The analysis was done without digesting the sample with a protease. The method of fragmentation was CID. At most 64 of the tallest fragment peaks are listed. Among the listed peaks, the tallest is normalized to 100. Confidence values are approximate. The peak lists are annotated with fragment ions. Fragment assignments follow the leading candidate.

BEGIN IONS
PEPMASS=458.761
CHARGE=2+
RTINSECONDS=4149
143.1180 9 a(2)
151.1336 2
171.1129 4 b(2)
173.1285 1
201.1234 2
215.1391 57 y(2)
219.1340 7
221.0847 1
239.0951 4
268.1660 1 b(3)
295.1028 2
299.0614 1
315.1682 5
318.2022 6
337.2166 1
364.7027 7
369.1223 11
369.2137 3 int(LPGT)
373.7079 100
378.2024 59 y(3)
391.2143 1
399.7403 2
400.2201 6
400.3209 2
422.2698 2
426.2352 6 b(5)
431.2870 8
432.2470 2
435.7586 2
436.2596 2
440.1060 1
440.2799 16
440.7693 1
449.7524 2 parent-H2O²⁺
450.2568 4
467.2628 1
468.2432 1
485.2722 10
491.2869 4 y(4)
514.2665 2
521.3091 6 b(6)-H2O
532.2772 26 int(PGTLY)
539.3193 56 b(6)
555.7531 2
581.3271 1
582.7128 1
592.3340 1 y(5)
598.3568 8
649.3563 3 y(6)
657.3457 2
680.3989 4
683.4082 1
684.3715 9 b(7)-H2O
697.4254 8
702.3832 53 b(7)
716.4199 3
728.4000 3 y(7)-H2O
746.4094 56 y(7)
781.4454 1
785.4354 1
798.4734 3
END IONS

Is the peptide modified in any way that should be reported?
The answer is no.

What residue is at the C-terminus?
Residue: valine (V).

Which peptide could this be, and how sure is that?
GLPGTLYPV, very strong

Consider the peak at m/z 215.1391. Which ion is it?
m/z 215.1391: y(2), the last 2 residues (PV), charge 1+.